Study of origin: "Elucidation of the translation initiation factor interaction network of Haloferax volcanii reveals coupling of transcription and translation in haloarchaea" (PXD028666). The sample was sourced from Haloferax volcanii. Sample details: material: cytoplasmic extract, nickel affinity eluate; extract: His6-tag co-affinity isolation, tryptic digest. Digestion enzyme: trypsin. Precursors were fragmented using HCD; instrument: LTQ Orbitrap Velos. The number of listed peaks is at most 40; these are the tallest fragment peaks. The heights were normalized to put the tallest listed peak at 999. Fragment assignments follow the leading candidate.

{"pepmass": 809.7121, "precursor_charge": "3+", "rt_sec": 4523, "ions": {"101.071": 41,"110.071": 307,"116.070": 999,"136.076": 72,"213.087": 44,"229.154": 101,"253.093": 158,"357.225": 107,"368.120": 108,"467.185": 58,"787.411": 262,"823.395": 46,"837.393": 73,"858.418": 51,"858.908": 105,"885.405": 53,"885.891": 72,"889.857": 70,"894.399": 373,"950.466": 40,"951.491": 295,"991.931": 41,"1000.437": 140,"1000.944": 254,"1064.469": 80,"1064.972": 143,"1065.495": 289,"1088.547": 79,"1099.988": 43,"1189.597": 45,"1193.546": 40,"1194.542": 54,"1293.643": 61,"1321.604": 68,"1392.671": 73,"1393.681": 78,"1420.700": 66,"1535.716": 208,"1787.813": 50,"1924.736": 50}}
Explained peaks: {"116.070": "y1 +P", "229.154": "y2 +L", "357.225": "b3 +VTR", "787.411": "b7", "950.466": "b8 +Y", "1065.495": "b9 +D", "1193.546": "b10 +Q", "1321.604": "b11 +Q", "1420.700": "b12 +V", "1535.716": "b13 +D", "1787.813": "b15 +HD", "894.399": "b15^2+", "1000.437": "b17^2+ +PD", "1064.469": "b19^2+ +AG", "1099.988": "b20^2+ +A", "885.405": "b15-H2O^2+", "885.891": "b15-NH3^2+", "991.931": "b17-NH3^2+", "213.087": "internal DP", "253.093": "internal DH", "368.120": "internal DHD", "467.185": "internal VDHD", "101.071": "immonium Q", "110.071": "immonium H", "136.076": "immonium Y", "1000.944": "b17^2+ isotope", "1064.972": "b19^2+ isotope", "1194.542": "b10 isotope"}
Call: VTRPFADYDQQVDHDPDAGALP (almost certain)
Modified residues: none
Calculated mass: 2426.1139 Da
Bonds covered: 13 of 21
Species: Haloferax volcanii
Specificity: one end was not made by the enzyme
Order taken from the database: V1-R3, P4-D7, H14-D15, P16-D17, A18-G19